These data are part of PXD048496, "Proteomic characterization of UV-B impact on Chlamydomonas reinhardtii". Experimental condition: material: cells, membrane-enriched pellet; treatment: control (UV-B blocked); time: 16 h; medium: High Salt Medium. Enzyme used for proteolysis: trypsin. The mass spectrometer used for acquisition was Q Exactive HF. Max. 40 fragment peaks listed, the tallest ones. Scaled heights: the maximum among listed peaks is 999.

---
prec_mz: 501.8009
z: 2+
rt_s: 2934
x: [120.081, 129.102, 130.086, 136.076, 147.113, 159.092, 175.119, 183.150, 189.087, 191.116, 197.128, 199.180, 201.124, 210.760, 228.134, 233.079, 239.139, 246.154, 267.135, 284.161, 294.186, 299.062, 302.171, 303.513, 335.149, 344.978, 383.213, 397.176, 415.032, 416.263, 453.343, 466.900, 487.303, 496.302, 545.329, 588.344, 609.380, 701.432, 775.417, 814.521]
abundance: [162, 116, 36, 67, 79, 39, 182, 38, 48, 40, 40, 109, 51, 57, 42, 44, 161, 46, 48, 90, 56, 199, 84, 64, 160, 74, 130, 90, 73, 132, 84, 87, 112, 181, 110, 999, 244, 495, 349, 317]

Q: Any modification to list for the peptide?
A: The answer is no.

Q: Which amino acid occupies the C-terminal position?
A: Arginine (R)

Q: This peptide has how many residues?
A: 10 amino acid residues.

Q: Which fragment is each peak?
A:
588.344 → y6
701.432 → y7
814.521 → y8
175.119 → y1
416.263 → y4
487.303 → y5
284.161 → b3-H2O
302.171 → b3
201.124 → int. SL
189.087 → b2

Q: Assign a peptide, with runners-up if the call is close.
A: TSLLTALAGR 98%

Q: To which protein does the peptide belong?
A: ABC transporter domain-containing protein (CHLRE_12g547300v5, A0A2K3D6G1), residues 114 to 123.

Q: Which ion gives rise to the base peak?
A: Peak m/z 588.344 -> y6: the last 6 residues (TALAGR), charge 1+.